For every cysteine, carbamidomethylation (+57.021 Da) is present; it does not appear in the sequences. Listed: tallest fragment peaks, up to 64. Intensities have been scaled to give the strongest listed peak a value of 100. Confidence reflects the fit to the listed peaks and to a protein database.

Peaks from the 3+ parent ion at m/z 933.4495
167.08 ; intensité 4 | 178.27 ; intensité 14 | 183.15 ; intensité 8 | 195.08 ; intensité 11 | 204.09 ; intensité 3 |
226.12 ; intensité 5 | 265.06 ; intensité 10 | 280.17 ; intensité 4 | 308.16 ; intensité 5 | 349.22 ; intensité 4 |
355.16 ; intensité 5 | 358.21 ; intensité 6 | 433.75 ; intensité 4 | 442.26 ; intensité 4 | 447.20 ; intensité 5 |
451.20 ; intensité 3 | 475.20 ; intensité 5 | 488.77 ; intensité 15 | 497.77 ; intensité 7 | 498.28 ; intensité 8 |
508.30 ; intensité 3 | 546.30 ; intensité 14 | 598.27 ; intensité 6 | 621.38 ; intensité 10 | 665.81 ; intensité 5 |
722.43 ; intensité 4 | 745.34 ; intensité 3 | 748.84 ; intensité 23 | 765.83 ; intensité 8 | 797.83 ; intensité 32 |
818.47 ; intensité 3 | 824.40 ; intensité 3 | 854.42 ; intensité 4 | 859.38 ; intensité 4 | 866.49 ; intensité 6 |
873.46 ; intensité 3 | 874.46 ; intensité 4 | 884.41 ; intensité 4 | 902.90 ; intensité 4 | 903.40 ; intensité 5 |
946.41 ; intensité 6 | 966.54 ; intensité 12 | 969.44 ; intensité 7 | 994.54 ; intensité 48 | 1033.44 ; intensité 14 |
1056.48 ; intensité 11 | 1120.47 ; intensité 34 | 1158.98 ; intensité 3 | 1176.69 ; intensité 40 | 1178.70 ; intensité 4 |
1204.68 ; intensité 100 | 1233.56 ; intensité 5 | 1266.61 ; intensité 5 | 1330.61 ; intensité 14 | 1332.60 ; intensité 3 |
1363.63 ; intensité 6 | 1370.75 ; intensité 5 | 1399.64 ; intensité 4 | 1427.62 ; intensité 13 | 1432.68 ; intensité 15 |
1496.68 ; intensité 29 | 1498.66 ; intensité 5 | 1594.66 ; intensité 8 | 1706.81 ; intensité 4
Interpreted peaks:
226.12 → internal-QP
265.06 → internal-PS[Phospho]
433.75 → b8 2+
451.20 → y3
475.20 → internal-PLPS[Phospho]
488.77 → b9-H2O 2+
497.77 → b9 2+
498.28 → b9 2+ isotope
508.30 → b4
546.30 → b10 2+
598.27 → y4
621.38 → b5
665.81 → y11 2+
722.43 → b6
745.34 → y5
748.84 → y13-H3PO4 2+
765.83 → y13-CH4SO 2+
797.83 → y13 2+
859.38 → y6
866.49 → b8
902.90 → y15 2+
903.40 → y15 2+ isotope
946.41 → y7
966.54 → a9
969.44 → y8-CH4SO
994.54 → b9
1033.44 → y8
1056.48 → y9-CH4SO
1120.47 → y9
1176.69 → a11
1204.68 → b11
1233.56 → y10
1266.61 → y11-CH4SO
1330.61 → y11
1370.75 → b13-H3PO4
1399.64 → y12-H3PO4
1496.68 → y13-H3PO4
1594.66 → y13
1706.81 → y15-H3PO4
ID: RHTIITGSQPLPS[Phospho]PISSSNFFEM[Oxidation]R (prob. 0.99)
Chemical formula: C119H189N34O40PS
Calculated mass: 2797.3259 Da
Error: +0.3 ppm
Bonds covered: 16 of 23
Observed mass: 2797.327 Da

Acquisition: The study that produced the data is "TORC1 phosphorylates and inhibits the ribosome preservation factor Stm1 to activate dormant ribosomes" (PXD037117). The study covers Saccharomyces cerevisiae and Homo sapiens. The sample: extract: phosphopeptides (Fe(III)-IMAC enrichment). Measured on Orbitrap Fusion Lumos.